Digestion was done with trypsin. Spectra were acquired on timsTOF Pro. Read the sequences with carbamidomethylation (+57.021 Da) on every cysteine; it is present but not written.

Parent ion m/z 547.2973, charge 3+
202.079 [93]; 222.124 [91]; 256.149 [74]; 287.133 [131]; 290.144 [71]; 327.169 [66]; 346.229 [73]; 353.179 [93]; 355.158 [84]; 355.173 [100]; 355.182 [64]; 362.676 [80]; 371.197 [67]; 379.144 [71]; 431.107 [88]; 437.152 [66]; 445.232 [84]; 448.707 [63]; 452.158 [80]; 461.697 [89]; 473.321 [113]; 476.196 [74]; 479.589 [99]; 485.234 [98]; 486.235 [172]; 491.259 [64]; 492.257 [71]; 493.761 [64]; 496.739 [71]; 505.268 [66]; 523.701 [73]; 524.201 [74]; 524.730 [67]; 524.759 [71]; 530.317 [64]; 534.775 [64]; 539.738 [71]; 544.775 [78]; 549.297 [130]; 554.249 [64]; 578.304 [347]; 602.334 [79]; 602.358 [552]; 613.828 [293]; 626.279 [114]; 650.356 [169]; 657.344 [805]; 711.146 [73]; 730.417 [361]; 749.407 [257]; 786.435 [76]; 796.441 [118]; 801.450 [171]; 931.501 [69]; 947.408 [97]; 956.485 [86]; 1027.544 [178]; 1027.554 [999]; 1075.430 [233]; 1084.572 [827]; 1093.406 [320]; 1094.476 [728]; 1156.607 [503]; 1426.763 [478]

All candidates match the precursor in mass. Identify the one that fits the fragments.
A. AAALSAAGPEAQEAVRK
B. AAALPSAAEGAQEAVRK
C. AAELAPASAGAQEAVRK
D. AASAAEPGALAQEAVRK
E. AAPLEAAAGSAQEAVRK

AAALSAAGPEAQEAVRK, candidate A. Count of matched b and y ions: 11 for A, 7 for B, 5 for C, 5 for D and 5 for E.

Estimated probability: 99%
Ions assigned: internal SAAG = 287.133, internal AGPE = 355.158, y4 = 473.321, y9-H2O 2+ = 505.268, y11 2+ = 578.304, y5 = 602.358, y12 2+ = 613.828, internal PEAQEA = 626.279, y13 2+ = 657.344, y6 = 730.417, y15 2+ = 749.407, y7 = 801.450, y9 = 1027.554, y10 = 1084.572, y14 = 1426.763